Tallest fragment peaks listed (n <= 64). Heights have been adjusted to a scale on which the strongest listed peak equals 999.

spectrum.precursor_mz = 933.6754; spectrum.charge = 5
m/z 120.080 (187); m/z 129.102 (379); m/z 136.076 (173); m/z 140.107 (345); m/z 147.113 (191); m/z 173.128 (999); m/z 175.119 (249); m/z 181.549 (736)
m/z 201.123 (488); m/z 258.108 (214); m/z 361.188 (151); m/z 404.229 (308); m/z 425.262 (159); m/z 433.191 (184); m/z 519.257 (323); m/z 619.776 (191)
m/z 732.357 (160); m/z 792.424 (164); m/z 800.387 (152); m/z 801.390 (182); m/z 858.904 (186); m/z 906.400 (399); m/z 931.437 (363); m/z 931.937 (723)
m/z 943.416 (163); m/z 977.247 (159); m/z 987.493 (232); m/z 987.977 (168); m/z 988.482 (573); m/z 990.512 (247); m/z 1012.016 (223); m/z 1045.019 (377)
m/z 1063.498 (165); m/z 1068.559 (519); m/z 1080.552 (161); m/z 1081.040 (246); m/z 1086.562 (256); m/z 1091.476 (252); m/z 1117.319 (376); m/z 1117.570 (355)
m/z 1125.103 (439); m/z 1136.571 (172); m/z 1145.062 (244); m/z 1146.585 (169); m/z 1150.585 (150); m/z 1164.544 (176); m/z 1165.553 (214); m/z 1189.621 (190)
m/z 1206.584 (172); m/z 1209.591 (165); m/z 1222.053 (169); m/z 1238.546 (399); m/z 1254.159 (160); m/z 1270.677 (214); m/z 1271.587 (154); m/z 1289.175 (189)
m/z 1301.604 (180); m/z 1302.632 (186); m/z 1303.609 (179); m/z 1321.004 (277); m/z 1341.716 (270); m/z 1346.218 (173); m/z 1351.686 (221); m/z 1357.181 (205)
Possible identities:
#1 SIVDYKPNLDLLEQQHQLIQEALIFDNK(cam)HTNYTMEHIR: 0.30
#2 SIVDYKPNLDLLEQQHQLIQEALIFD(cam)NKHTNYTMEHIR: 0.05
#3 other: 0.65
Too few site-determining ions to place the modification firmly.
Fragment ions, taking the likeliest candidate:
m/z 173.128: a2
m/z 931.937: y14^2
m/z 988.482: y15^2
m/z 201.123: b2
m/z 1045.019: y16^2
m/z 931.437: y7-H2O
m/z 175.119: y1
m/z 1145.062: y18^2
m/z 1165.553: y9 iso1
m/z 120.080: Imm-F
m/z 1301.604: y10
m/z 1164.544: y9
m/z 136.076: Imm-Y
m/z 1063.498: y8
m/z 1080.552: y17^2
m/z 425.262: y3

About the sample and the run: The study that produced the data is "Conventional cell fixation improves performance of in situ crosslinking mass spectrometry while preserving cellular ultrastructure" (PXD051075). Organisms in this study: Escherichia coli and Homo sapiens. Experimental condition: strain: A549; material: cells; treatment: 4% formaldehyde fixation; dose: 1 mM labeling reagent; time: 30 min labeling; medium: Ham's F-12K with 10% FBS. Digested with trypsin. Instrument = Orbitrap Eclipse; fragmentation = HCD.